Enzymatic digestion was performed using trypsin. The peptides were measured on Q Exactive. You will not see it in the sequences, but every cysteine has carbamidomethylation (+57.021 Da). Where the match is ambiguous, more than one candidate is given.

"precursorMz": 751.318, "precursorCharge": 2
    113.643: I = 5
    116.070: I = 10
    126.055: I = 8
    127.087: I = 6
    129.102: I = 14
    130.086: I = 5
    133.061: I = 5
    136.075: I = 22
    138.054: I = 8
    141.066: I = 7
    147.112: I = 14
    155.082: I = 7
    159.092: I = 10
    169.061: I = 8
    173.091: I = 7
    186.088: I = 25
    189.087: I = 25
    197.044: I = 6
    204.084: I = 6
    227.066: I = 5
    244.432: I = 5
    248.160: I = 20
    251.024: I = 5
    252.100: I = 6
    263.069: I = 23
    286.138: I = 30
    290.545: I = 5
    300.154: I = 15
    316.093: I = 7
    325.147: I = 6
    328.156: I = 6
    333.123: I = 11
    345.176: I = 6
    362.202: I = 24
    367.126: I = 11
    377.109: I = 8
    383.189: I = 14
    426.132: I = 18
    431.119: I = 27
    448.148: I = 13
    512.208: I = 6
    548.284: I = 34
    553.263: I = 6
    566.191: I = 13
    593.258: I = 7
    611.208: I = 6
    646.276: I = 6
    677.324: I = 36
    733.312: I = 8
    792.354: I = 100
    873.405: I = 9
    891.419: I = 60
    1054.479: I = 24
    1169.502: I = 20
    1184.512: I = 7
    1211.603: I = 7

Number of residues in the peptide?
Residue count: 12.

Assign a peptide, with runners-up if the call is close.
ANM(ox)DYVN(deam)EWNTK (secure)

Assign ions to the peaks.
129.10: y1-H2O, 130.09: y1-NH3, 136.08: imm Y, 147.11: y1, 159.09: imm W, 169.06: b2-NH3, 186.09: b2, 248.16: y2, 263.07: internal-M(ox)D, 316.09: b3-NH3, 333.12: b3, 345.18: y3-NH3, 362.20: y3, 377.11: internal-NM(ox)D, 426.13: internal-M(ox)DY, 431.12: b4-NH3, 448.15: b4, 548.28: y4, 611.21: b5, 677.32: y5, 792.35: y6, 873.41: y7-H2O, 891.42: y7, 1054.48: y8, 1169.50: y9

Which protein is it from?
Cysteine proteinase 7 (cprG, Q94504), residues 55 to 66.

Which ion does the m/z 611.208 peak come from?
Peak m/z 611.208 -> b5: the first 5 residues (ANMDY), charge 1+.

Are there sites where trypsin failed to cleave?
Missed cleavages: none.